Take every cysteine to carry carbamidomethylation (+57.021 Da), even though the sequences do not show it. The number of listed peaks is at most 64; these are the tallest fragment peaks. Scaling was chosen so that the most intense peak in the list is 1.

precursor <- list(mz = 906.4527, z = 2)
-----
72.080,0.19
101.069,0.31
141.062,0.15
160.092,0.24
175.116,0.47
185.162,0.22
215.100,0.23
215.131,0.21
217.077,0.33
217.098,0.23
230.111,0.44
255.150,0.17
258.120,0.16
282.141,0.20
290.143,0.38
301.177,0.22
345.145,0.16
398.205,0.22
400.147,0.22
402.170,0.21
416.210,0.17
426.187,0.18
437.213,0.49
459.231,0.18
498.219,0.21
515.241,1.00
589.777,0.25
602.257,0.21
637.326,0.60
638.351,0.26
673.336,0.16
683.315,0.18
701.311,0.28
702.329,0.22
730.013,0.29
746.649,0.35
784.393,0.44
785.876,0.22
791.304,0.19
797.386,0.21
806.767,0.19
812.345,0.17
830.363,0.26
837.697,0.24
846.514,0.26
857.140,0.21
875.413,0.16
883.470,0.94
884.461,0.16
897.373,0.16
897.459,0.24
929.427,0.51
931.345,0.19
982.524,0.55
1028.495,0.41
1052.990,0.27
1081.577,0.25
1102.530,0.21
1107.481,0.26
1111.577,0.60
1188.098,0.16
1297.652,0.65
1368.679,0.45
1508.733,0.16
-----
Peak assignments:
72.08 V immonium
101.07 Q immonium
175.12 y1
215.10 b2
230.11 internal-TQ
258.12 internal-AW
290.14 y2
426.19 b4-18
437.21 y3
498.22 b5-17
515.24 b5
637.33 y5
683.32 b6-18
701.31 b6
784.39 y6
812.35 b7-18
830.36 b7
883.47 y7
929.43 b8
982.52 y8
1028.50 b9
1111.58 y9
1297.65 y10
1368.68 y11
Sequence: VDTQAWEVVFSIFDR (near certain, 99%)
Formula: C84H122N20O25; Monoisotopic mass: 1810.8890 Da; Error: +1.0 ppm; Matched intensity: 54%; Bonds covered: 11 of 14; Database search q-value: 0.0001

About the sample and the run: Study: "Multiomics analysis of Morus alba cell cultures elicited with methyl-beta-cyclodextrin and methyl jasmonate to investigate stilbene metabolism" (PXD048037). The sample was prepared from Morus alba. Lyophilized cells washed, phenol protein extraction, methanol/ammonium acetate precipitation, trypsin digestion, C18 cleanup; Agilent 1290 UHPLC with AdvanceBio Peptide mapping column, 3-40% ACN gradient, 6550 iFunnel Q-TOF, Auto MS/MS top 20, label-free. The sample: material: suspension culture cells; extract: total protein, phenol extraction, tryptic digest. Enzyme used for proteolysis: trypsin. Acquired on 6550 iFunnel Q-TOF LC/MS with CID.